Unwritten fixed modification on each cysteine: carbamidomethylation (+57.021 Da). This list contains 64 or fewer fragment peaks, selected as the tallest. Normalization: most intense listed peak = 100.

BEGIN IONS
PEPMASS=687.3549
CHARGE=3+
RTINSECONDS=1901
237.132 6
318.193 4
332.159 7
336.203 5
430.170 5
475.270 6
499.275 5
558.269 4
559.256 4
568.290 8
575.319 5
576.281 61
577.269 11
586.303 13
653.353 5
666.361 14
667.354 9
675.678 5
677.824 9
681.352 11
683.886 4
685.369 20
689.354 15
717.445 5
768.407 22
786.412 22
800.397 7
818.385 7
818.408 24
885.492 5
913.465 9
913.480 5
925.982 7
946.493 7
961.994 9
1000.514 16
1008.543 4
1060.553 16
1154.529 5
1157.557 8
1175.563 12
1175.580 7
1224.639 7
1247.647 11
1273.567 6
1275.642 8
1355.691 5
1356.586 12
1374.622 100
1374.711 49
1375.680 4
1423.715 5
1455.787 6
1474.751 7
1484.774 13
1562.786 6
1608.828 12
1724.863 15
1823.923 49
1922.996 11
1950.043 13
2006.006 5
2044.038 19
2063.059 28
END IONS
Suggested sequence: HVVYSVTVN(+0.98)NKEIPNMSK, probability 99%
Calculated monoisotopic mass: 2059.0408 Da
Error: +1.0 ppm
Source protein: Uncharacterized protein (D1632_15940, A0A3M7LA08)
Location: 98-115
Taxon: Chryseobacterium nematophagum
Observed mass: 2059.043 Da
Marked peaks:
mz,ion
576.281,y5
1823.923,y16
818.408,y7
786.412,b7
768.407,b7-H2O
685.369,b6
1000.514,b9
1060.553,y9
689.354,y6
1724.863,y15
1484.774,b13
586.303,b5
1922.996,y17
681.352,p-H2O^3
677.824,b12-NH3^2
961.994,y17^2
667.354,b6-H2O
568.290,b5-H2O
1157.557,y10-H2O
1474.751,y13
1224.639,b11-H2O
946.493,y8
800.397,y7-H2O
1175.580,y10
237.132,b2
885.492,b8
336.203,b3
499.275,b4
558.269,y5-H2O
559.256,y5-NH3
1375.680,y12
318.193,b3-H2O

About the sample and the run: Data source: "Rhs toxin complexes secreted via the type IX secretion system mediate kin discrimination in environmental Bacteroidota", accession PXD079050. Sample source (organism): Chryseobacterium nematophagum. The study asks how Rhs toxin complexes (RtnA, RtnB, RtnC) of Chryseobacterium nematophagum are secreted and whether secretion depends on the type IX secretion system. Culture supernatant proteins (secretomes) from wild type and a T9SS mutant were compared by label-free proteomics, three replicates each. Sample details: material: culture supernatant (secreted proteins); genotype: wild type; time: overnight culture; extract: TCA precipitation. Cleaved with trypsin. Instrument: timsTOF HT.